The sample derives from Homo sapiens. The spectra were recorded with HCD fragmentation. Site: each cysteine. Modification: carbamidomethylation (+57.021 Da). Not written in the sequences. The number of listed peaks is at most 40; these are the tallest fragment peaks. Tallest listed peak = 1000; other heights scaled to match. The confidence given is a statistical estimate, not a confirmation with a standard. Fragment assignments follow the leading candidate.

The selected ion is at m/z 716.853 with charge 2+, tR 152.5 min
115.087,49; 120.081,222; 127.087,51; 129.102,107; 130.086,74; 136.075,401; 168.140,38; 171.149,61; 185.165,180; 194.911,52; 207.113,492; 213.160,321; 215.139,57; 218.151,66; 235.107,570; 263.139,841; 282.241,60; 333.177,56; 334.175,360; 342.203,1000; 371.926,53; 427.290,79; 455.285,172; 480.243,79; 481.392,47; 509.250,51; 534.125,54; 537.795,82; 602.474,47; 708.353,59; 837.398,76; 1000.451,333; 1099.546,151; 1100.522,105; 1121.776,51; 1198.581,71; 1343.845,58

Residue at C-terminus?
Lysine, written K.

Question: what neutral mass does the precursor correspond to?
Neutral mass = 2 × (m/z − 1.00728) = 1431.691 Da.

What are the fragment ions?
int YV 263.14, b2 235.11, a2 207.11, Y immonium 136.08, b3 334.18, y8 1000.45, F immonium 120.08, y9 1099.55, y1-H2O 129.10, b9 1100.52, y4 480.24, y7 837.40, y1-NH3 130.09, y10 1198.58, y2 218.15, y6 708.35, y3 333.18

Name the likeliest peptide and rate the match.
1. AYVVYEDIFDAK - 0.99